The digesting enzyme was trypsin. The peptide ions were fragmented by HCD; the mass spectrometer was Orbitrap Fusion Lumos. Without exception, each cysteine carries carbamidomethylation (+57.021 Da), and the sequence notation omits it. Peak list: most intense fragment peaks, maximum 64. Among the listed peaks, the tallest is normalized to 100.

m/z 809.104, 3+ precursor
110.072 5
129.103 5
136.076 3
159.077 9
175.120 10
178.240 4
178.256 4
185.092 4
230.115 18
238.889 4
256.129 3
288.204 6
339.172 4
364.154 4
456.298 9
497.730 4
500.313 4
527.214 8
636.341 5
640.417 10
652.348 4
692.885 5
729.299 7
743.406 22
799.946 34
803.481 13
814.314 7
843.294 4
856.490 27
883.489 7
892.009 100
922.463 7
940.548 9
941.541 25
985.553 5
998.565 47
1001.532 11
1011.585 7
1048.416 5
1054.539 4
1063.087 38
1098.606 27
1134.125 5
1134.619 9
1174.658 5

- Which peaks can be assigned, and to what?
  y1+ +R 175.12 | y9+ 1001.53 | y11++ +NR 636.34 | y12++ +L 692.89 | y13++ +T 743.41 | y14++ +I 799.95 | y15++ +L 856.49 | y16++ +A 892.01 | y17++ +V 941.54 | y18++ +N 998.57 | y19++ +E 1063.09 | y20++ +A 1098.61 | y21++ +A 1134.13 | b2+ +TG 159.08 | b3+ +A 230.12 | y16-NH3++ 883.49 | b6-NH3+ 527.21 | int(PS) 185.09 | int(PSA) 256.13 | y21++ 13C 1134.62

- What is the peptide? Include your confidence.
  TGAAENVALITLNRPSALNALCR 0.99

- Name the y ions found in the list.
  y1, y9, y11, y12, y13, y14, y15, y16, y17, y18, y19, y20 and y21.